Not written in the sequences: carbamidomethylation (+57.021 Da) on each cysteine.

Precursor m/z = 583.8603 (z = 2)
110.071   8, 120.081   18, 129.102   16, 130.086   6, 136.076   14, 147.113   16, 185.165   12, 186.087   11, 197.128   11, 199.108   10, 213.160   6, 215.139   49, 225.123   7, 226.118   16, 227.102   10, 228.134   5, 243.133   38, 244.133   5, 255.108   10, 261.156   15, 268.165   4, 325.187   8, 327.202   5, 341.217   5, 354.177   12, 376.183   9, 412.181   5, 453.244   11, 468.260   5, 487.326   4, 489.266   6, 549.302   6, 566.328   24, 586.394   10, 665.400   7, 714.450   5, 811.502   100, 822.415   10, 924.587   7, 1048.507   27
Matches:
1. ELLPQVQLVK, very strong
Modified residues: none
Formula: C54H95N13O15
Explained intensity: 64%
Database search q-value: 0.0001
Precursor neutral mass: 1165.706 Da
Order taken from the database: E1-L2, Q7-V9
Fragment ions: 129.10 (y1-H2O) | 130.09 (y1-NH3) | 147.11 (y1) | 185.17 (int(LV-CO)) | 213.16 (int(LV)) | 215.14 (a2) | 225.12 (b2-H2O) | 226.12 (int(PQ)) | 228.13 (int(QV)) | 243.13 (b2) | 325.19 (int(PQV)) | 341.22 (int(VQL)) | 453.24 (int(PQVQ)) | 487.33 (y4) | 566.33 (int(PQVQL)) | 586.39 (y5) | 665.40 (int(PQVQLV)) | 714.45 (y6) | 811.50 (y7) | 924.59 (y8)

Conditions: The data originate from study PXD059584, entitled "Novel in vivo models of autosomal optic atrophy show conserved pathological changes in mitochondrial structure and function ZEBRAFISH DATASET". The specimen is from Danio rerio. Digested with trypsin. Instrument used: Q Exactive. Charge deconvolution was applied to those fragments whose charge was readable.